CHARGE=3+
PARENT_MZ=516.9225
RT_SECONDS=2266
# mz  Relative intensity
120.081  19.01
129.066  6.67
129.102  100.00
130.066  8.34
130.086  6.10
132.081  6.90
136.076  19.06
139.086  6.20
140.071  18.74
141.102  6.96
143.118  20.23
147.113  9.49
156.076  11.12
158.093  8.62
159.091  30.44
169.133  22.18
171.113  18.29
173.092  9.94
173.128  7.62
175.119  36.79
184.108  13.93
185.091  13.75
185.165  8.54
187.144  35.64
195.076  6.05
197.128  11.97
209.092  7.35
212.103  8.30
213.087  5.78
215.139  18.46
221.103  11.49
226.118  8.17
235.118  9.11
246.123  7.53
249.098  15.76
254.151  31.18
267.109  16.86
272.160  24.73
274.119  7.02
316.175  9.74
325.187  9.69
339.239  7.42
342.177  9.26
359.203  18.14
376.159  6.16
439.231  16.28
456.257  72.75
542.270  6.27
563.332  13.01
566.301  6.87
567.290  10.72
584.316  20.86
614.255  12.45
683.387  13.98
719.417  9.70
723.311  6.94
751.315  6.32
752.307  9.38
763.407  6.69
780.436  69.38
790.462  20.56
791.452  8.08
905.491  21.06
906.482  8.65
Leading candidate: QTSWEHPVQPPSR
Conf.: confident
Modifications: none
Chemical formula: C68H101N21O21
Calculated monoisotopic mass: 1547.7481 Da
Intensity explained: 37%
Backbone bonds with an ion: 6 of 12
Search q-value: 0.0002
Precursor neutral mass: 1547.746 Da
Order not fixed by the main ion series: Q1-H6, P11-S12
Marked peaks: 158.093 (y1-NH3+) | 159.091 (imm. W) | 175.119 (y1+) | 212.103 (b2-H2O+) | 213.087 (b2-NH3+) | 325.187 (internal PVQ) | 342.177 (y3-NH3+) | 359.203 (y3+) | 376.159 (b6-H2O++) | 439.231 (y4-NH3+) | 456.257 (y4+) | 566.301 (y5-H2O+) | 567.290 (y5-NH3+) | 584.316 (y5+) | 614.255 (b5-H2O+) | 683.387 (y6+) | 751.315 (b6-H2O+) | 752.307 (b6-NH3+) | 763.407 (y7-NH3+) | 780.436 (y7+)

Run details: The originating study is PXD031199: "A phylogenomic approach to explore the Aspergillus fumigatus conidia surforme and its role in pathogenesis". The sample: material: conidial surface peptides (trypsin shaving); medium: potato dextrose agar. The proteins underwent trypsin digestion. The instrument in this experiment was Q Exactive HF.